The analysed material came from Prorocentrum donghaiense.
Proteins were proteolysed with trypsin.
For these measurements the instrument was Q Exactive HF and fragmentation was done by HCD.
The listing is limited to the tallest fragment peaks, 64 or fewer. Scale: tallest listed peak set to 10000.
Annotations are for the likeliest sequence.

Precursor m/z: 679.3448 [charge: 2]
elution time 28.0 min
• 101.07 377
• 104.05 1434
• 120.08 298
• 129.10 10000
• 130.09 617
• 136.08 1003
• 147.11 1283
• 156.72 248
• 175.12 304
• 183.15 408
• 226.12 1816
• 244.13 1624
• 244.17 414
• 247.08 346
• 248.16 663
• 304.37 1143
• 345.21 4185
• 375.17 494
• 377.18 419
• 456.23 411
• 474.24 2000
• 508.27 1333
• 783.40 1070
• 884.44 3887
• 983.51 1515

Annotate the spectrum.
147.11 (y1 +K); 248.16 (y2 +T); 345.21 (y3 +P); 508.27 (y4 +Y); 783.40 (y6 +FQ); 884.44 (y7 +T); 983.51 (y8 +V); 247.08 (b2 +MD); 375.17 (b3 +K); 474.24 (b4 +V); 129.10 (y1-H2O); 130.09 (y1-NH3); 456.23 (b4-H2O); 244.13 (int(DK)); 377.18 (int(TFQ)); 101.07 (imm Q); 104.05 (imm M); 120.08 (imm F); 136.08 (imm Y)

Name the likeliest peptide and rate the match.
#1 MDKVTFQYPTK (confident)

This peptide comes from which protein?
ABC transporter domain-containing protein (PCOR1329_LOCUS10674, A0ABN9QCB9, Prorocentrum cordatum), residues 922 to 932 (not unique: other genes encoding it, 3).